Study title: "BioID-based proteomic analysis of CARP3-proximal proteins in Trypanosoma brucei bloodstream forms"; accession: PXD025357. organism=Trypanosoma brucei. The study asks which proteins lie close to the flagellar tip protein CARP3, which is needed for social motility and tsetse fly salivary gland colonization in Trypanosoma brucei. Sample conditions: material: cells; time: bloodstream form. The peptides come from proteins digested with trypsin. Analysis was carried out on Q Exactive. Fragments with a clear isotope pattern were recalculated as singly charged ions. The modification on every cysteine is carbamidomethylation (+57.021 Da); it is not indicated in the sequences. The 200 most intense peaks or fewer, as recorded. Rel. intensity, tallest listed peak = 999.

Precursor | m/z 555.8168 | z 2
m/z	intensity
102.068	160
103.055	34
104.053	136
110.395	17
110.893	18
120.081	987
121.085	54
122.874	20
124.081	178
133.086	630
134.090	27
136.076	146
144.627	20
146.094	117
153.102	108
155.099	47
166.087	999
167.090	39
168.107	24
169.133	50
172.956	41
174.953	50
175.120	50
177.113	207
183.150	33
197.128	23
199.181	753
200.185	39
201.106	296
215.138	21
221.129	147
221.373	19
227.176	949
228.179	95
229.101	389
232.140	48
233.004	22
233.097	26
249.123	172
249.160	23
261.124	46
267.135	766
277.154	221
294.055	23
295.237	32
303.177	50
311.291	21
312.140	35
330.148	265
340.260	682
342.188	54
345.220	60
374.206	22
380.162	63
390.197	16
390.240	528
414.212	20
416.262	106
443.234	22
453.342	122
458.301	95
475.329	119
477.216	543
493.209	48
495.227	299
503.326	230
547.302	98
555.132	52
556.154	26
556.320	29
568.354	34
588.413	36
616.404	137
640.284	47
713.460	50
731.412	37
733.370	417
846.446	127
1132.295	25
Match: LLILYPMTF
P(correct): 99%
PTMs: none | Error: -0.4 ppm | Matched intensity: 73% | Source protein: Amidinotransferase (Tb04.2L9.440, Q581V1) | Cleavage: one end was not made by the enzyme | Order not shown by the fragments: none
Fragment annotation: 104.05 [M immonium]; 120.08 [F immonium]; 121.09 [F immonium M+1]; 136.08 [Y immonium]; 166.09 [y1]; 167.09 [y1 M+1]; 199.18 [a2]; 200.19 [a2 M+1]; 201.11 [int PM-CO]; 227.18 [b2]; 228.18 [b2 M+1]; 229.10 [int PM]; 233.10 [int MT]; 249.12 [y2-H2O]; 249.16 [int LY-CO]; 261.12 [int YP]; 267.14 [y2]; 277.15 [int LY]; 312.14 [int PMT-H2O]; 330.15 [int PMT]; 340.26 [b3]; 374.21 [int LYP]; 380.16 [y3-H2O]; 390.24 [int ILY]; 453.34 [b4]; 477.22 [y4-H2O]; 493.21 [int YPMT]; 495.23 [y4]; 503.33 [int LILY]; 547.30 [p-NH3²⁺]; 588.41 [a5]; 616.40 [b5]; 640.28 [y5-H2O]; 713.46 [b6]